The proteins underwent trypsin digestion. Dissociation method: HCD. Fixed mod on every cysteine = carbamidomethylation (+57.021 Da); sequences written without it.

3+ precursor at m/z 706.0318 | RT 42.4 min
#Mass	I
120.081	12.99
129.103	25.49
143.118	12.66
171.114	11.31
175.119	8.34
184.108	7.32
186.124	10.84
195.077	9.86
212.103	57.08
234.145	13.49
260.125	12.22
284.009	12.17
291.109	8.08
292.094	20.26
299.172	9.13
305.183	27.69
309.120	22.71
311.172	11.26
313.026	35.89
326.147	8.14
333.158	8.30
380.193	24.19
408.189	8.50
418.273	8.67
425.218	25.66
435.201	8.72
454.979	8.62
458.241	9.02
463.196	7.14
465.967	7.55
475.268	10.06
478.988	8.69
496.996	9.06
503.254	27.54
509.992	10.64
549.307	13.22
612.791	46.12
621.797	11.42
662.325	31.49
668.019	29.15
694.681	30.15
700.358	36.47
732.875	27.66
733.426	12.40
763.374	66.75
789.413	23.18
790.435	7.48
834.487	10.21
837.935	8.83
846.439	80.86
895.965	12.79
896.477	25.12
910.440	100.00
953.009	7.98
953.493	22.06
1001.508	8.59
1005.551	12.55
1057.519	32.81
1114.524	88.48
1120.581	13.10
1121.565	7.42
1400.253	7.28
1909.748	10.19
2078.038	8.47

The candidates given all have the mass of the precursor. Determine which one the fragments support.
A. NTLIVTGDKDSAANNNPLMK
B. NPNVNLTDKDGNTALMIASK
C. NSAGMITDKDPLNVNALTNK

The answer is B, NPNVNLTDKDGNTALMIASK. How many b and y ions does each candidate match? 1 for A, 17 for B and 1 for C.

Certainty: 0.99
Annotated peaks: y1-H2O 129.103, a2 184.108, b2-NH3 195.077, b2 212.103, y2 234.145, y3 305.183, b3-NH3 309.120, internal PNV 311.172, b3 326.147, b4-NH3 408.189, y4 418.273, b4 425.218, y5 549.307, y19+++ 668.019, prec-NH3+++ 700.358, y14++ 732.875, y7 733.426, y15++ 789.413, y8 834.487, y16-NH3++ 837.935, y16++ 846.439, y17++ 895.965, y18++ 953.009, y19++ 1001.508, y10 1005.551, y11 1120.581